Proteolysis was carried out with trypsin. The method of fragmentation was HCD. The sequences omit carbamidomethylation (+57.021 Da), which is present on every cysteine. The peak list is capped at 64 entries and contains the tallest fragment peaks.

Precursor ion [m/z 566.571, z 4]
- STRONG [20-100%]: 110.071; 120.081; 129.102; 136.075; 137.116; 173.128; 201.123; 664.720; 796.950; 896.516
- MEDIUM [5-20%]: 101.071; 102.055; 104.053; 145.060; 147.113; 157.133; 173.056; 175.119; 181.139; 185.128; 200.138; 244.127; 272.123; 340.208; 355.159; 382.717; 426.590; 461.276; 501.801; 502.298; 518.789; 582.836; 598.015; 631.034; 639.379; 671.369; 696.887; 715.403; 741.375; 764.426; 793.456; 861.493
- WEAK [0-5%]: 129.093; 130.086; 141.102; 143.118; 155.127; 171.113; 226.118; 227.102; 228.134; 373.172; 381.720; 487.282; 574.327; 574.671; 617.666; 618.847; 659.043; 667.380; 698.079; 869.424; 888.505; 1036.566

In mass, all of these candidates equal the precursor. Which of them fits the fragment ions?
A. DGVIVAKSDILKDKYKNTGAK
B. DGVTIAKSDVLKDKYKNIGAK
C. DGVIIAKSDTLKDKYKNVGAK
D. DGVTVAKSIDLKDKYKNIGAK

D.

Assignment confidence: near certain, 99%
Matched peaks: 129.102 y1-H2O; 664.720 y18³⁺; 796.950 y14²⁺; 896.516 y16²⁺; 201.123 y2-NH3; 136.075 imm. Y; 741.375 b8-NH3; 244.127 a3; 173.056 b2; 598.015 y16³⁺; 793.456 y7; 272.123 b3; 639.379 y11²⁺; 200.138 y2-H2O; 426.590 y11³⁺; 502.298 y5; 671.369 b7; 147.113 y1; 145.060 a2; 631.034 y17³⁺; 696.887 y12²⁺; 518.789 y9²⁺; 461.276 y8²⁺; 355.159 b4-H2O; 582.836 y10²⁺; 130.086 y1-NH3; 171.113 internal VA; 373.172 b4; 143.118 internal VA-CO; 1036.566 y9; 228.134 internal NI; 574.327 y15³⁺